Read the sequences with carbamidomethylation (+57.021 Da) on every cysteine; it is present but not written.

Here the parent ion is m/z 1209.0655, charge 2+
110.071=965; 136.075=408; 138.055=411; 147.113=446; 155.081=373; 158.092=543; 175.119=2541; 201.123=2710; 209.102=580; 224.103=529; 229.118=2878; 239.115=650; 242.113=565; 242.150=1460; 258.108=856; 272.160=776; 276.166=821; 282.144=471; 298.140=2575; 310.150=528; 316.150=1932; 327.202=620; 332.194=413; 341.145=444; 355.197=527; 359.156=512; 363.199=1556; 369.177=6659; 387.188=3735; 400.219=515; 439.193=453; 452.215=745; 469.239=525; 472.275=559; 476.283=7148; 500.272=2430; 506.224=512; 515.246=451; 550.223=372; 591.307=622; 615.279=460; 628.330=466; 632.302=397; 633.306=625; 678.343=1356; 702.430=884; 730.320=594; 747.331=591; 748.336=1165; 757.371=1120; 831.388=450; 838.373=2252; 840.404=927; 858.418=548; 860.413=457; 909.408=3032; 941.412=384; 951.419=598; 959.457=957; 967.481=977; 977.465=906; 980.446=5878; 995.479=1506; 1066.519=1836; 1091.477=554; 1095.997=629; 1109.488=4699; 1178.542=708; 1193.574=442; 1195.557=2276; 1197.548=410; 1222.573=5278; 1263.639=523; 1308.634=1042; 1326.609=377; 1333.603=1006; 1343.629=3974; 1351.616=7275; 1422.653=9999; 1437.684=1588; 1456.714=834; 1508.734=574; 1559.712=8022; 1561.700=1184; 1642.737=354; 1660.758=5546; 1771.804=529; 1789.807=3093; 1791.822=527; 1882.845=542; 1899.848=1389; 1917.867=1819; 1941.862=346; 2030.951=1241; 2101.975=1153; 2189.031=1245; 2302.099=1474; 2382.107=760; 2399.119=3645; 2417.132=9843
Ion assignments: y1 +R at 175.119, y2 +T at 276.166, y3 +S at 363.199, y4 +L at 476.283, y5 +D at 591.307, y6 +S at 678.343, y7 +C at 838.373, y8 +A at 909.408, y9 +A at 980.446, y10 +E at 1109.488, y11 +L at 1222.573, y12 +E at 1351.616, y13 +A at 1422.653, y14 +H at 1559.712, y15 +T at 1660.758, y16 +E at 1789.807, y17 +Q at 1917.867, y18 +L at 2030.951, y19 +A at 2101.975, y20 +S at 2189.031, y21 +I at 2302.099, b2 +DI at 229.118, b3 +S at 316.150, b4 +A at 387.188, b5 +L at 500.272, b6 +Q at 628.330, b7 +E at 757.371, b8 +T at 858.418, b9 +H at 995.479, b10 +A at 1066.519, b11 +E at 1195.557, b12 +L at 1308.634, b13 +E at 1437.684, b14 +A at 1508.734, b18 at 1941.862, y1-NH3 at 158.092, y10-H2O at 1091.477, y12-H2O at 1333.603, y15-H2O at 1642.737, y16-H2O at 1771.804, y17-H2O at 1899.848, b3-H2O at 298.140, b4-H2O at 369.177, b8-H2O at 840.404, b9-H2O at 977.465, b11-NH3 at 1178.542, a2 at 201.123, a5 at 472.275, a9 at 967.481, precursor at 2417.132, internal-HA at 209.102, internal-TH at 239.115, internal-LQ at 242.150, internal-QE at 258.108, internal-ISA at 272.160, internal-THA at 310.150, internal-QET-H2O at 341.145, internal-QET at 359.156, internal-SALQ at 400.219, internal-ETHA at 439.193, Imm-H at 110.071
Call: DISALQETHAELEAACSDLSTR [0.99]
Modifications: only the fixed ones
Explained intensity: 83%
Bonds covered: 21 of 21
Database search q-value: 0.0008
Taxon: Spodoptera frugiperda
Observed mass: 2416.116 Da
Residues whose order the peaks leave open: none

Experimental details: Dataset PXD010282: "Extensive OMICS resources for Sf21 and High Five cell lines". The study covers Spodoptera frugiperda and Trichoplusia ni. Protease for the digest: trypsin. Note that fragments of known charge are reported as if singly charged.